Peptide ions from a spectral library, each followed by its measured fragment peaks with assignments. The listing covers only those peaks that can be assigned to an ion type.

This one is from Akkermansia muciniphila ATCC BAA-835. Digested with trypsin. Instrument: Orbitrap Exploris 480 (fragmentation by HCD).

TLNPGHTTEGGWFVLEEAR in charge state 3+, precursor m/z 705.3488
<peaks>
1494.708|7 = y13
1398.657|6 = b13
1393.672|7 = y12
1292.610|5 = y11
1251.577|21 = b12
1223.580|5 = a12
1163.588|10 = y10
1106.556|4 = y9
1065.495|22 = b11
1049.534|4 = y8
1047.495|3 = b11-18
950.454|17 = y17^2
941.453|6 = y17-18^2
933.440|7 = b9-18
893.432|21 = y16^2
863.462|51 = y7
844.908|4 = y15^2
816.387|7 = y14^2
807.891|4 = y14-17^2
721.368|4 = b7
716.393|75 = y6
699.834|5 = b13^2
626.289|8 = b12^2
623.275|4 = internal PGHTTE
620.317|5 = b6
617.325|100 = y5
504.241|44 = y4
375.199|15 = y3
329.182|7 = b3
247.145|4 = internal FV
246.156|16 = y2
219.149|11 = internal FV-28
215.139|27 = b2
187.144|77 = a2
175.119|13 = y1
159.091|38 = imm. W
120.081|47 = imm. F
110.071|8 = imm. H
</peaks>
Estimated probability: 0.99